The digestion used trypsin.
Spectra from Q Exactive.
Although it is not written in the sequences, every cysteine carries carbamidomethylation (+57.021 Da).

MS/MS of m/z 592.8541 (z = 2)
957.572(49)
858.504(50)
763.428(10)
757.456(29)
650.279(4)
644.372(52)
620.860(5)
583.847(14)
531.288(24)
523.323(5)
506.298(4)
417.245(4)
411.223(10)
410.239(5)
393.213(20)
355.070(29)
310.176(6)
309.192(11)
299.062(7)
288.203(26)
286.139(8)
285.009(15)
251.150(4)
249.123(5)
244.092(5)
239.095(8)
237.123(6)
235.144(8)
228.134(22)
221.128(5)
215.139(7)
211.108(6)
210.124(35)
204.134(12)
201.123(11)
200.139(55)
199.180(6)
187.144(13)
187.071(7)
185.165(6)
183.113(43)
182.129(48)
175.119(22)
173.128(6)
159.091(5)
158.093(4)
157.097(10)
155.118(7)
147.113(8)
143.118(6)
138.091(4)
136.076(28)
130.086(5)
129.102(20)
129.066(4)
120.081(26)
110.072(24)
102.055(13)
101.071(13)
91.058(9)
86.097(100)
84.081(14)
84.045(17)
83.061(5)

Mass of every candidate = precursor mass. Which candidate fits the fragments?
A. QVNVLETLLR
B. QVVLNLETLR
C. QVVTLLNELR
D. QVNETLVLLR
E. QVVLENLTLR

C fits best.

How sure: confident
Fragment ions: imm E-H2O 84.045, imm L/I 86.097, a_1 101.071, imm E 102.055, y_1-NH3 158.093, internal VT-CO 173.128, y_1 175.119, internal VT-H2O 183.113, internal TL-CO 187.144, a_2 200.139, internal VT 201.123, b_2-H2O 210.124, b_2-NH3 211.108, internal TL 215.139, b_2 228.134, internal NE 244.092, y_2 288.203, b_3-H2O 309.192, b_3-NH3 310.176, b_4-H2O 410.239, b_4-NH3 411.223, y_3 417.245, b_5-H2O 523.323, y_4 531.288, prec-H2O 2+ 583.847, y_5 644.372, y_6 757.456, y_7 858.504, y_8 957.572